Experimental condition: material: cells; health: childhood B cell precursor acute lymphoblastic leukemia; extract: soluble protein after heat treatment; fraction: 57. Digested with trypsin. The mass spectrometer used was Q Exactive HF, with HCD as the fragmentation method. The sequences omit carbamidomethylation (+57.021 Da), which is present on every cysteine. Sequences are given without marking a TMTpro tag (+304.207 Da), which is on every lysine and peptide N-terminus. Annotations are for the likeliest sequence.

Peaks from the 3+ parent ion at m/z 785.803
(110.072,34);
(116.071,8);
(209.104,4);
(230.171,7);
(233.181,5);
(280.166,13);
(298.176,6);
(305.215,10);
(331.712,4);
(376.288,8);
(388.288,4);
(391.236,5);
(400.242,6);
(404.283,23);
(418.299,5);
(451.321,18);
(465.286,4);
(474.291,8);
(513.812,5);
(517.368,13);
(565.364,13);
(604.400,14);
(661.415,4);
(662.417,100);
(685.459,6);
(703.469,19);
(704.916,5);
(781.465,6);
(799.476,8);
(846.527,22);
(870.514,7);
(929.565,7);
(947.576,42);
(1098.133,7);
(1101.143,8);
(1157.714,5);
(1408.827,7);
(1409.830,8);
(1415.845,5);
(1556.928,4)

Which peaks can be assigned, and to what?
451.321 y1 +K, 565.364 y2 +N, 662.417 y3 +P, 331.712 y3^2, 799.476 y4 +H, 400.242 y4^2, 870.514 y5 +A, 1408.827 y10, 704.916 y10^2, 404.283 b1 +V, 517.368 b2 +L, 604.400 b3 +S, 703.469 b4 +V, 846.527 b5 +E(me), 947.576 b6 +T, 1157.714 b8 +PL, 1556.928 b12, 781.465 y4-H2O, 685.459 b4-H2O, 929.565 b6-H2O, 376.288 a1, 209.104 internal-AH, 280.166 internal-PLS-H2O, 298.176 internal-PLS, 110.072 imm. H, 305.215 tag ion, 1409.830 y10 M+1

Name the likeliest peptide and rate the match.
VLSVE(me)TPLSIQAHPNK
How sure: strong, 90%

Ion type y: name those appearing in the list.
y1, y2, y3, y4, y5 and y10.